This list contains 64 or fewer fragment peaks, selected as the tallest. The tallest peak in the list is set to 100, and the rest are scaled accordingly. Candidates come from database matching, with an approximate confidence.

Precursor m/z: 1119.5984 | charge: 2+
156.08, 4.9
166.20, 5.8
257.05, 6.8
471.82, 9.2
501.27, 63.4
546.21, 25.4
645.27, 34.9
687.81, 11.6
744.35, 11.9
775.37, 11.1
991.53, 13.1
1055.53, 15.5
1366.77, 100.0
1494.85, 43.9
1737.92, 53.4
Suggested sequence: TDEEAVVKPVLTVNIEPEQK (strong, 90%)
Mods: none | Elemental formula: C98H164N24O35 | Monoisotopic mass: 2237.1791 Da | Matched intensity: 81% | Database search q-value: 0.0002 | Precursor neutral mass: 2237.182 Da
Identified fragments: y4 (501.27); b5 (546.21); b6 (645.27); b7 (744.35); y12 (1366.77); y13 (1494.85); b16 (1737.92)

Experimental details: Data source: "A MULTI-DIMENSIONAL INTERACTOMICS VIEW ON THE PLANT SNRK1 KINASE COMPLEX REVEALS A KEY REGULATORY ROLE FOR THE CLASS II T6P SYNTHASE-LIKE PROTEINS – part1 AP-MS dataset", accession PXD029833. Species sampled: Arabidopsis thaliana. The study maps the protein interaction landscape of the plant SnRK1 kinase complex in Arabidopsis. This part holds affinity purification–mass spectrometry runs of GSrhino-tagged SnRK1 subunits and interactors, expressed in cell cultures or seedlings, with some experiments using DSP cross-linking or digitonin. Protease used: trypsin.